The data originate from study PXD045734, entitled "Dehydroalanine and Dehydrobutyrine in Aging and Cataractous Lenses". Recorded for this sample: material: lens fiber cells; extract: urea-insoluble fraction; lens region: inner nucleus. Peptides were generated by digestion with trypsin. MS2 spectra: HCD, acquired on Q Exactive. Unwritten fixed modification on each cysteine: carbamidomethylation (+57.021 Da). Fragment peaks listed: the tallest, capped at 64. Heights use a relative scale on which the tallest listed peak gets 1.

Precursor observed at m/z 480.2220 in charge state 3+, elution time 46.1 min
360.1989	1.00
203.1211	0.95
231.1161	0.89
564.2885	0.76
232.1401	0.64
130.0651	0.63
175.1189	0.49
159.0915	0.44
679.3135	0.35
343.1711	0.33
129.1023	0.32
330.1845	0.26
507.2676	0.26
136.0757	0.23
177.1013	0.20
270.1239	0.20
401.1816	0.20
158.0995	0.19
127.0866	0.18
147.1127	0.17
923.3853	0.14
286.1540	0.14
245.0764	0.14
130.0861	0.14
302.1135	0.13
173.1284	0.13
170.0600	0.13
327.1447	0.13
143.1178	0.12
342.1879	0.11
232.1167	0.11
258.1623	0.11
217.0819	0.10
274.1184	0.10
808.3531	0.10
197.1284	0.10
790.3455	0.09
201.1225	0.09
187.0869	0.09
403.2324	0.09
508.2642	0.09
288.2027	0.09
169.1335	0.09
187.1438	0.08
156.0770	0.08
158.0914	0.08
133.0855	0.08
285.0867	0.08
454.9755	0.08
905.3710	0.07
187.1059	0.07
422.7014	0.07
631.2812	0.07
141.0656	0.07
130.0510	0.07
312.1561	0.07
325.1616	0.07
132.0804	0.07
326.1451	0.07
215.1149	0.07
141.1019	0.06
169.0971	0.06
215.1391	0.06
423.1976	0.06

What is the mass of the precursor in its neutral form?
1437.644 Da. Working: subtract the proton mass 1.00728 from the m/z, then multiply by 3.

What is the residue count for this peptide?
The peptide is 12 residues long.

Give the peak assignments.
158.0914: y1-NH3, 159.0915: imm. W, 175.1189: y1, 203.1211: a2, 215.1149: y2-NH3, 217.0819: DE-CO internal, 231.1161: b2, 232.1167: b2 isotope, 232.1401: y2, 245.0764: DE internal, 258.1623: VW-CO internal, 274.1184: WD-CO internal, 286.1540: VW internal, 302.1135: WD internal, 330.1845: b3, 342.1879: y3-H2O, 343.1711: y3-NH3, 360.1989: y3, 401.1816: VWD internal, 507.2676: y4, 564.2885: y5, 679.3135: y6, 790.3455: y7-H2O, 808.3531: y7, 905.3710: y8-H2O, 923.3853: y8

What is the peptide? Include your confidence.
MVVWDEDGFQGR
Match confidence: very high